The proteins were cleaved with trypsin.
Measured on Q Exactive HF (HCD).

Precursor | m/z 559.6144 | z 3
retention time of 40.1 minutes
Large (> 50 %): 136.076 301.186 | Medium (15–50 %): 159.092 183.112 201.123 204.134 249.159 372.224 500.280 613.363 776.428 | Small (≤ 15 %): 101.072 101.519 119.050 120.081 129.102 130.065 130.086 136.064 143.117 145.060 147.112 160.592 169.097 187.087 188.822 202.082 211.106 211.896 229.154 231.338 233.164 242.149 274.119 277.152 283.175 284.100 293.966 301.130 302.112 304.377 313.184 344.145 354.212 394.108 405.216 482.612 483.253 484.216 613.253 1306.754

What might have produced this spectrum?
EVDWNSGIYLQAPGK (prob. 99%)

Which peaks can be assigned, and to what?
ion	m/z
imm Q	101.072
y1-H2O	129.102
y1-NH3	130.086
imm Y	136.076
internal SG	145.060
y1	147.112
imm W	159.092
internal AP	169.097
a2	201.123
internal NS	202.082
y2	204.134
b2-H2O	211.106
internal LQ	242.149
internal IY-CO	249.159
internal DW-CO	274.119
internal IY	277.152
y3-H2O	283.175
internal WN	301.130
y3	301.186
internal DW	302.112
internal LQA	313.184
b3	344.145
y4-H2O	354.212
y4	372.224
internal YLQ	405.216
y5-NH3	483.253
y5	500.280
y6	613.363
y7	776.428

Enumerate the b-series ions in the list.
b3.

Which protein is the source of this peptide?
Peridinin-chlorophyll a-binding protein (PCP, A0A2U8YM09), residues 73 to 87.

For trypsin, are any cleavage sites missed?
Zero.

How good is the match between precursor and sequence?
Theory gives m/z 559.6141; the error is then +0.5 ppm.